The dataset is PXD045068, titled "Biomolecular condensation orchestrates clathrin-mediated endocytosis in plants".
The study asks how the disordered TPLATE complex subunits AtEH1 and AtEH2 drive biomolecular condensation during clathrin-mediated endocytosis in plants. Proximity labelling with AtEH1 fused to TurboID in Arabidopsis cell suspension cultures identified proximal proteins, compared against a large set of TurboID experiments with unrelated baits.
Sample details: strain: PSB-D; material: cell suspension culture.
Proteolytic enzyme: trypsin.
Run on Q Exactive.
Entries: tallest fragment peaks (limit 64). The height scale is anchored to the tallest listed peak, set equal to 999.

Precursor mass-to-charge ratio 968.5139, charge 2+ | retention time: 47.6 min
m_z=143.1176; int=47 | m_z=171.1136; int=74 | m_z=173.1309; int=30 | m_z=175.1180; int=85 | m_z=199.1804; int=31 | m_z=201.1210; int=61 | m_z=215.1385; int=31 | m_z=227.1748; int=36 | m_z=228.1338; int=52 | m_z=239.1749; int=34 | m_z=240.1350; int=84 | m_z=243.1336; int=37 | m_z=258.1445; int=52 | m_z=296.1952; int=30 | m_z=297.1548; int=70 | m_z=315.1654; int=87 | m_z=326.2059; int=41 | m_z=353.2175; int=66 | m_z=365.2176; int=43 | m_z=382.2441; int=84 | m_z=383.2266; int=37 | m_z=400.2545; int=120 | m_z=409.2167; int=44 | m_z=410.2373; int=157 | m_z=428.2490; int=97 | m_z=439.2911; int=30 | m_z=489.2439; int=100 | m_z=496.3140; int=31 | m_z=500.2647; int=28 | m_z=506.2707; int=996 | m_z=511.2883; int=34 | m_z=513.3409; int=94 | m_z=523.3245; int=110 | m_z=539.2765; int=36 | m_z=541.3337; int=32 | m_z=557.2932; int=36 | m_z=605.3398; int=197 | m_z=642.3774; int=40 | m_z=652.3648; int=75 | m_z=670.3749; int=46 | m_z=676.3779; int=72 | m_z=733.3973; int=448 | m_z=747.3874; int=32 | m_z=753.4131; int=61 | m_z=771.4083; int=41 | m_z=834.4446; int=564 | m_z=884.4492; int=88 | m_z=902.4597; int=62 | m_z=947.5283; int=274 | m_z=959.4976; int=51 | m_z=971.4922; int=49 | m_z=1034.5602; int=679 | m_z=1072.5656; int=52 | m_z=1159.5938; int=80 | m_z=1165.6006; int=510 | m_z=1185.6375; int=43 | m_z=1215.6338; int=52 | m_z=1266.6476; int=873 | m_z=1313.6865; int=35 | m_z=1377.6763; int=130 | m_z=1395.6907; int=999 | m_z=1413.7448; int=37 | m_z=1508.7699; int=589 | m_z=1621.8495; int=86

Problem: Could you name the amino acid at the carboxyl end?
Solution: R (arginine).

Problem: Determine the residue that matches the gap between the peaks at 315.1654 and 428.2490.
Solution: The gap amounts to 113.0836; the matching residue is leucine or isoleucine (L/I) at residue mass 113.0841.

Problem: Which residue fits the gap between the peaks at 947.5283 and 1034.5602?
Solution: Observed difference: 87.0319. Matching residue: serine (S). Residue mass: 87.0320.

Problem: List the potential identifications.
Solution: GLGSLLETMSLTGAVPSFR [99%]

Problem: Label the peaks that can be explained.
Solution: 175.12 is y1 +R | 409.22 is y3 +SF | 506.27 is y4 +P | 605.34 is y5 +V | 676.38 is y6 +A | 733.40 is y7 +G | 834.44 is y8 +T | 947.53 is y9 +L | 1034.56 is y10 +S | 1165.60 is y11 +M | 1266.65 is y12 +T | 1395.69 is y13 +E | 1508.77 is y14 +L | 1621.85 is y15 +L | 171.11 is b2 +GL | 228.13 is b3 +G | 315.17 is b4 +S | 428.25 is b5 +L | 541.33 is b6 +L | 670.37 is b7 +E | 902.46 is b9 +TM | 489.24 is y4-NH3 | 1377.68 is y13-H2O | 297.15 is b4-H2O | 410.24 is b5-H2O | 523.32 is b6-H2O | 652.36 is b7-H2O | 753.41 is b8-H2O | 884.45 is b9-H2O | 971.49 is b10-H2O | 143.12 is a2 | 400.25 is a5 | 513.34 is a6 | 642.38 is a7 | 959.50 is prec-H2O++ | 199.18 is int LL-CO | 201.12 is int SL | 215.14 is int LT | 227.17 is int LL | 240.14 is int LGS-H2O | 243.13 is int LE | 258.14 is int LGS